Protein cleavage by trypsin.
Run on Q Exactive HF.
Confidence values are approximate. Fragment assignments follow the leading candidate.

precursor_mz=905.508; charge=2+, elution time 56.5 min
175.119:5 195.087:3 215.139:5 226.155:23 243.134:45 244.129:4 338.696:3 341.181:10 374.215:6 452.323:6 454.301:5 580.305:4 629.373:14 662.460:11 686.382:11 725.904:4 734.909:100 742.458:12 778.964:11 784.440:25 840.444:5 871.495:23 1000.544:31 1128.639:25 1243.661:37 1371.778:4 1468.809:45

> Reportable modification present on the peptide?
No modifications to list.

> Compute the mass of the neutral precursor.
The m/z less the proton mass (1.00728), all multiplied by 2, is 1809.001 Da.

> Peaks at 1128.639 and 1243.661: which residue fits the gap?
Taking the difference yields 115.022, in agreement with aspartate (D), residue mass 115.027.

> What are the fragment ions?
| m/z | ion |
|---|---|
| 175.119 | y1 +R |
| 374.215 | y3 +QA |
| 629.373 | y6 +AAL |
| 742.458 | y7 +L |
| 871.495 | y8 +E |
| 1000.544 | y9 +E |
| 1128.639 | y10 +K |
| 1243.661 | y11 +D |
| 686.382 | y12 2+ +K |
| 1468.809 | y13 +P |
| 734.909 | y13 2+ |
| 784.440 | y14 2+ +V |
| 243.134 | b2 +IE |
| 725.904 | y13-H2O 2+ |
| 840.444 | y15-NH3 2+ |
| 215.139 | a2 |
| 226.155 | internal PK |
| 244.129 | internal KD |
| 341.181 | internal PKD |

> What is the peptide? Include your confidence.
{"IEVPKDKEELAALQAR": "99%"}

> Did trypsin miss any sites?
Cleavage was missed after K5 and K7, for a total of 2.

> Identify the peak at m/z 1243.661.
m/z 1243.661: y11, the last 11 residues (DKEELAALQAR), charge 1+.

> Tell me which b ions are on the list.
b2.

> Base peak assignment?
m/z 734.909 is y13 2+: the last 13 residues (PKDKEELAALQAR), charge 2+.